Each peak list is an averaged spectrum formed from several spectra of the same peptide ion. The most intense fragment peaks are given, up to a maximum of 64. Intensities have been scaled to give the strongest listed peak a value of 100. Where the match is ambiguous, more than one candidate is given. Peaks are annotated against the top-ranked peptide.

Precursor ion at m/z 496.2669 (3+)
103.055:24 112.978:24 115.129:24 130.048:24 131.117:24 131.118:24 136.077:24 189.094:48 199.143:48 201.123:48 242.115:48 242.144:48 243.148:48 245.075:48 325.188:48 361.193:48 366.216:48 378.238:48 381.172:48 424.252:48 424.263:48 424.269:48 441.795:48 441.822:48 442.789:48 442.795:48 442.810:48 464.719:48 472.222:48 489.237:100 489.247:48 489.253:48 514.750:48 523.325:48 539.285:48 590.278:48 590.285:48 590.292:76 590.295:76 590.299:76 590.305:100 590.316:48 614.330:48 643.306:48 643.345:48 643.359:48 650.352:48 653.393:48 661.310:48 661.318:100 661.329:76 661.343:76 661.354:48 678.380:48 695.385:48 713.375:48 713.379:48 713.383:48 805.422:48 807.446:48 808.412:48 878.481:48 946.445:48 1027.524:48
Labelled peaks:
242.14	b2
325.19	b3-H2O
361.19	y3
424.25	b4-H2O
464.72	y9-H2O^2+
472.22	y4-NH3
489.24	y4
514.75	y10-NH3^2+
523.33	b5-H2O
590.29	y5
614.33	y12-H2O^2+
643.31	y6-H2O
661.33	y6
695.39	b7-H2O
713.38	b7
946.45	y9
1027.52	y10-H2O
Sequence: IQTVVGDIATQGER (99%)
Mods: none
Formula: C62H107N19O23
Calculated mass: 1485.7787 Da
Matched intensity: 29%
Backbone bonds with an ion: 7 of 13
Order not fixed by the main ion series: I1-Q2, T3-V5, G6-D7, G12-R14

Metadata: Sample species: Zea mays. How were the ions fragmented? By CID.